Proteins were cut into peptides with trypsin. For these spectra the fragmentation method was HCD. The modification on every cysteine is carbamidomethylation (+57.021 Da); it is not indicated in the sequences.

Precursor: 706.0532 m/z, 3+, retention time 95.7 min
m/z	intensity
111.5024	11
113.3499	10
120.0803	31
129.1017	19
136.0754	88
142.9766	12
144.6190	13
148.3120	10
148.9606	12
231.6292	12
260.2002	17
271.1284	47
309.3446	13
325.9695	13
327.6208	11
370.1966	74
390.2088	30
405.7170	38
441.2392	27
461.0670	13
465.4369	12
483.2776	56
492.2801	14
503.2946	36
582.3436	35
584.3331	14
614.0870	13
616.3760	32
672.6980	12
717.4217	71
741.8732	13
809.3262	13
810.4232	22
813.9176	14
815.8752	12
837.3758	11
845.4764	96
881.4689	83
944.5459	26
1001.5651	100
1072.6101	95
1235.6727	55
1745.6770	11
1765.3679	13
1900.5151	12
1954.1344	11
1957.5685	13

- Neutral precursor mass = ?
  Applying (m/z − 1.00728) × 3 yields 2115.138 Da.

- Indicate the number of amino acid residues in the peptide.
  19 residues long.

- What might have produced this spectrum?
  (ac)-LDVLVNNAYAGVQTILNTR (prob. 99%)

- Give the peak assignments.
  {"y3": 390.2088, "y4": 503.2946, "y5": 616.3760, "y6": 717.4217, "y7": 845.4764, "y8": 944.5459, "y9": 1001.5651, "y10": 1072.6101, "y11": 1235.6727, "b2": 271.1284, "b3": 370.1966, "b4": 483.2776, "b5": 582.3436, "b7": 810.4232, "b8": 881.4689, "y9-H2O^2": 492.2801, "imm Y": 136.0754}

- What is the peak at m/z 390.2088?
  The ion y3 accounts for m/z 390.2088: the last 3 residues (NTR), charge 1+.

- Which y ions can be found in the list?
  y3, y4, y5, y6, y7, y8, y9, y10 and y11.

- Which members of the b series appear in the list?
  b2, b3, b4, b5, b7 and b8.